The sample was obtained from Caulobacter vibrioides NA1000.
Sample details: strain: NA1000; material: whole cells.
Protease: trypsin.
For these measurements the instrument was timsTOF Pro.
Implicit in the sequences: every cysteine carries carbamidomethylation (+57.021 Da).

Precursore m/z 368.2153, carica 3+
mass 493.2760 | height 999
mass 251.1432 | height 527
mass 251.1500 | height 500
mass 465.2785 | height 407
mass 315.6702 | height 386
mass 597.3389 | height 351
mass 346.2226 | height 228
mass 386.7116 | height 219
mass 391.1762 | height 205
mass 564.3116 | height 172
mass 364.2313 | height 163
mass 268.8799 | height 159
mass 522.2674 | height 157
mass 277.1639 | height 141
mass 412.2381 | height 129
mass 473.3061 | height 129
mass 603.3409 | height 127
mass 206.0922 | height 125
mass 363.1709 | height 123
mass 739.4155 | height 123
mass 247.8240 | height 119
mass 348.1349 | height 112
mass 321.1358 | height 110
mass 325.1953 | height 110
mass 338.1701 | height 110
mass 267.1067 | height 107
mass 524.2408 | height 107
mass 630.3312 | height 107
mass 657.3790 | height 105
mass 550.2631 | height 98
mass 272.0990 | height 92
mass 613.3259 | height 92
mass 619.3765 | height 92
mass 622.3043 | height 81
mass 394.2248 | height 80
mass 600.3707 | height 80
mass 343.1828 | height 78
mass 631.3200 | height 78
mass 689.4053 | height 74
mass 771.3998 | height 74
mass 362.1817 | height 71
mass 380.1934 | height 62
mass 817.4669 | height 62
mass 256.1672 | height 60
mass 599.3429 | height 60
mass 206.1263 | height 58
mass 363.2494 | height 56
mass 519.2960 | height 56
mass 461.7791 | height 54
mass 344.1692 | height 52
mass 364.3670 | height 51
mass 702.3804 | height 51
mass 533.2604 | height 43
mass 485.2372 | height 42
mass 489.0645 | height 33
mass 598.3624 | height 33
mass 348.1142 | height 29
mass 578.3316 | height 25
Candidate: HLIEHAALAK - confident, 98%
Mods: none | Precursor error: -4.9 ppm | Explained intensity: 42% | Cleavages seen: 5 of 9 | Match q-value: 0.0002 | Protein match: Metal-dependent hydrolase (CCNA_02012, A0A0H3C8R5) | Location: 400-409 | Species: Caulobacter vibrioides | Observed mass: 1101.624 Da | Order not fixed by the main ion series: H1-L2, L8-K10
Fragment assignments: b(2) 251.1500; internal AAL 256.1672; b(5) 2+ 315.6702; b(3)-H2O 346.2226; internal IEH-H2O 362.1817; b(3) 364.2313; internal IEH 380.1934; b(7) 2+ 386.7116; a(4) 465.2785; y(5) 473.3061; b(4) 493.2760; b(5) 630.3312; y(7) 739.4155